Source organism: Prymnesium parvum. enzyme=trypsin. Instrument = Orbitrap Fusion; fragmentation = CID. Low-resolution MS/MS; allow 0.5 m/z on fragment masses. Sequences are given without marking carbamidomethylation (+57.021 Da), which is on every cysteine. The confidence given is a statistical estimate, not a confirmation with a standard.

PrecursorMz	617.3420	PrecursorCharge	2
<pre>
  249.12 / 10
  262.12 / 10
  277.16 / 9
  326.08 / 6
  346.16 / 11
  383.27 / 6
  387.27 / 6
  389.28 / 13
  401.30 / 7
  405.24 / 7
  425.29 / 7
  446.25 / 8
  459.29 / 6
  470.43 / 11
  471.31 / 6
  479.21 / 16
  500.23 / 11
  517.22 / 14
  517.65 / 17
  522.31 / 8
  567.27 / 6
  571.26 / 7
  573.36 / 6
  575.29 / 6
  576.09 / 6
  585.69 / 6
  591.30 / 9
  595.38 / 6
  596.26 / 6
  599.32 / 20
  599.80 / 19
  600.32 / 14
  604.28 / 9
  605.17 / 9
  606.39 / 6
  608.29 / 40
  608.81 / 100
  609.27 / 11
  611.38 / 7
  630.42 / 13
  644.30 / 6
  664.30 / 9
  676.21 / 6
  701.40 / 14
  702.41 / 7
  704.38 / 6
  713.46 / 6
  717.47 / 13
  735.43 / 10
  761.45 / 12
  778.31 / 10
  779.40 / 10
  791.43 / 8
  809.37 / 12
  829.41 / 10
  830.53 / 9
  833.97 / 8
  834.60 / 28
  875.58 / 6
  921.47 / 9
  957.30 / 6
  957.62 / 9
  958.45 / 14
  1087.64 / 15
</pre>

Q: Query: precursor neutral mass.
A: By the relation M = (m/z − 1.00728) × 2, M is 1232.669 Da.

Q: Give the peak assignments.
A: y3 389.28, y4 517.22, y5 630.42, y6 701.40, y7 829.41, y8 957.62, b2 277.16, b3 405.24, b5 604.28, b6 717.47, b8 958.45, b9 1087.64, y4-NH3 500.23, b3-H2O 387.27, a2 249.12, parent-H2O++ 608.81, y6 isotope 702.41

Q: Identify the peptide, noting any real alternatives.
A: LYQQALQLEK - 0.99

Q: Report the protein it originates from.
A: DUF5745 domain-containing protein (AB1Y20_013940, A0AB34IHG1), residues 499 to 508.